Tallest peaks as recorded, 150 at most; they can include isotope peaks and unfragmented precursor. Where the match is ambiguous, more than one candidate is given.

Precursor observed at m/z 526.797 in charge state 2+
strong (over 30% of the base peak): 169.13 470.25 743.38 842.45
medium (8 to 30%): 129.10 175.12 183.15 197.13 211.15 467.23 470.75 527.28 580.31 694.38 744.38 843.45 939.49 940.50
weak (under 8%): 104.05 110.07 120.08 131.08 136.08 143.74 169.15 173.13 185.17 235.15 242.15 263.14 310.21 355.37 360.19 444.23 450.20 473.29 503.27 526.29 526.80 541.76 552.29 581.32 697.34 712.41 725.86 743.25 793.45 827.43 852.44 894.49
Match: LPVYLYER
Chance of being right: 99%
Other possibilities: none close
Mods: none
Elemental formula: C51H77N11O13
Explained intensity: 82%
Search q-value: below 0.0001
Protein match: glutamate formimidoyltransferase (DEACI_0871, A0A8S0W6X4)
Taxon: Acididesulfobacillus acetoxydans
Observed mass: 1051.579 Da
Residues whose order the peaks leave open: Y6-E7
Assigned peaks:
136.08 → imm. Y
169.13 → PV-CO internal
175.12 → y1
183.15 → a2
197.13 → PV internal
211.15 → b2
235.15 → VY-CO internal
263.14 → VY internal
310.21 → b3
360.19 → PVY internal
450.20 → y3-NH3
467.23 → y3
470.25 → y7(2+)
470.75 → y7(2+) iso1
526.80 → p(2+)
580.31 → y4
581.32 → y4 iso1
743.38 → y5
744.38 → y5 iso1
842.45 → y6
843.45 → y6 iso1
939.49 → y7
940.50 → y7 iso1

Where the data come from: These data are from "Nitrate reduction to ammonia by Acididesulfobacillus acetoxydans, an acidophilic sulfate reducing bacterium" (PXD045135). Source organism: Acididesulfobacillus acetoxydans. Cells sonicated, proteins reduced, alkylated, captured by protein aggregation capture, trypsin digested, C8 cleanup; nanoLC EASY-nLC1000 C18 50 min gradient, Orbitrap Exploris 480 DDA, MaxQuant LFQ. Experimental condition: strain: DSM 29876; material: cells; medium: anoxic basal medium with glycerol and yeast extract; time: mid-exponential phase; treatment: nitrate as electron acceptor (20 mM nitrate). Peptides were produced with trypsin as the protease. Tandem mass spectra were obtained on Orbitrap Exploris 480 by means of HCD fragmentation.